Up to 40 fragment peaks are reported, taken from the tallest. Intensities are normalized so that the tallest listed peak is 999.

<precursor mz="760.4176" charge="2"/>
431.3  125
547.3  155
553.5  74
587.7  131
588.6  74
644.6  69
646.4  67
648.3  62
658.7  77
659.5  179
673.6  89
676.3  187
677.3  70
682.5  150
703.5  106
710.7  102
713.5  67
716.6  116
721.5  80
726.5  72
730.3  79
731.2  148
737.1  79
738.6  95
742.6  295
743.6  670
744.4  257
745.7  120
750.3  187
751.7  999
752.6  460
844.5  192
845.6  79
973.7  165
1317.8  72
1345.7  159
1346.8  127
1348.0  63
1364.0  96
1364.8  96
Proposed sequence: RSSSEEKLLCLVR
Confidence: moderate, 80%
Measured neutral mass: 1518.821 Da
Assignments:
| m/z | ion |
|---|---|
| 716.6 | y6 |
| 844.5 | y7 +K |
| 973.7 | y8 +E |
| 682.5 | y12^2 |
| 547.3 | b5 |
| 676.3 | b6 +E |
| 1345.7 | b12 |
| 648.3 | a6 |
| 1317.8 | a12 |
| 673.6 | b12^2 or y12-H2O^2 |
| 751.7 | precursor-H2O^2 |
| 677.3 | b6+i |
| 845.6 | y7+i |
| 1346.8 | b12+i |

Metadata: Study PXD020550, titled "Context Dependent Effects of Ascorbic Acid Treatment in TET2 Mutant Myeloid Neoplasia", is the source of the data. Species: Homo sapiens. The protein sample was treated with trypsin for digestion. How were the spectra acquired? On LTQ Orbitrap Elite, using CID. MS2 resolution: low (0.5 m/z tolerance).